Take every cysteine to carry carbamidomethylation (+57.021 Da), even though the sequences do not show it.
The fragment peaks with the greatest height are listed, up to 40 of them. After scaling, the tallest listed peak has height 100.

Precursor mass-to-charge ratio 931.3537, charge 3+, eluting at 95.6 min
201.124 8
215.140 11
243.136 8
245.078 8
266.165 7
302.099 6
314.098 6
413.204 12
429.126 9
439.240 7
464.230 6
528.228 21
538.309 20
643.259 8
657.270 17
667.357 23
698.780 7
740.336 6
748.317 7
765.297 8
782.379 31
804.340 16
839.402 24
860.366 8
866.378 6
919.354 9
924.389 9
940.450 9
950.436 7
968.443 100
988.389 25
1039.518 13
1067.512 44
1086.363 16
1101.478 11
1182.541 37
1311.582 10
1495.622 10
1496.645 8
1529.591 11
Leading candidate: R(+6)EFVEDGEVDES(ph)DIS(ph)DFEDM(ox)DK(+4) - 99%
Mods: a heavy SILAC label on R1, phosphorylation on S12, phosphorylation on S15, oxidation on M20 and a SILAC label on K22 | Monoisotopic mass: 2791.0378 Da | Error: +0.5 ppm | Taxon: Homo sapiens | Residues the ladder does not order: R1-F3, S12-I14, S15-D16, D21-K22
Identified fragments: 968.443 is b8 | 1067.512 is b9 | 1182.541 is b10 | 782.379 is b6 | 988.389 is y8-98 | 839.402 is b7 | 667.357 is b5 | 528.228 is y4 | 538.309 is b4 | 657.270 is y5 | 1086.363 is y8 | 804.340 is y6 | 1039.518 is a9 | 413.204 is y3 | 1101.478 is y9-98 | 1495.622 is b13-98 | 1311.582 is b11 | 940.450 is a8 | 245.078 is internal-ED | 950.436 is b8-18 | 748.317 is b13-98^2+ | 266.165 is y2 | 439.240 is b3 | 464.230 is y4-64 | 302.099 is internal-EDG

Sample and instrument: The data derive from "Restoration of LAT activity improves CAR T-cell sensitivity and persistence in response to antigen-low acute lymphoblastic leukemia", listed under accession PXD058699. The sample under study is from Homo sapiens. Digested with trypsin. These are HCD spectra acquired on Q Exactive HF-X.